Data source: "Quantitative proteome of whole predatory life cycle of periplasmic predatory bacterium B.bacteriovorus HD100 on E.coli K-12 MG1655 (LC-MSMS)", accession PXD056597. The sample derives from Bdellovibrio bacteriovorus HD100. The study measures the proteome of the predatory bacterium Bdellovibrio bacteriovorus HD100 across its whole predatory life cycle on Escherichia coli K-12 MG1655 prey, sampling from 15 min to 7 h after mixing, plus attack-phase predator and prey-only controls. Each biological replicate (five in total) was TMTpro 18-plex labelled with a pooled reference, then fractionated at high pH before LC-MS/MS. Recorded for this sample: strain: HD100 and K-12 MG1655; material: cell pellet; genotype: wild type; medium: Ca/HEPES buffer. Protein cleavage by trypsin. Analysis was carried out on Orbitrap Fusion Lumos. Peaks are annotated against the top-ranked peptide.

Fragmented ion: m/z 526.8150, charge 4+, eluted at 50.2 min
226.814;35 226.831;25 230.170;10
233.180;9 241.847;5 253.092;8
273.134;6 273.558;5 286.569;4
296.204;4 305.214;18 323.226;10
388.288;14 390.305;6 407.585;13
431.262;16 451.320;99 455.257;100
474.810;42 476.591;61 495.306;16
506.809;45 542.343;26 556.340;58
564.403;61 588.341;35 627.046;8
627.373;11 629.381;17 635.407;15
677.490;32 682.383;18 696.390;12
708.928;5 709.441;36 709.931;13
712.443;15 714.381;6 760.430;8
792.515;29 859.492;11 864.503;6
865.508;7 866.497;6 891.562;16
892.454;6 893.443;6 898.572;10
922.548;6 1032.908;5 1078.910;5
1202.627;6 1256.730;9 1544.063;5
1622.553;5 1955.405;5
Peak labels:
305.214	whole tag
451.320	y1
476.591	b6^3+
506.809	b3^2+
564.403	y2
588.341	b4^2+
677.490	y3
714.381	b6^2+
792.515	y4
ID: [+304.2071]-M[+15.9949]K[+304.2071]QYHDLIK[+304.2071] (99%)
Mods: a TMTpro tag on the N-terminus, oxidation on M1, a TMTpro tag on K2 and a TMTpro tag on K9
Molecular formula: C77[13C]21H161N17[15N]6O24S
Calculated monoisotopic mass: 2103.2332 Da
Share of listed intensity explained: 36%
Bond coverage: 6 of 8
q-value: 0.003
Protein: Thymidylate synthase (thyA, Q6MID2)
Position in protein: 1-9
Protein's organism: Bdellovibrio bacteriovorus
Residues whose order the peaks leave open: M1-Q3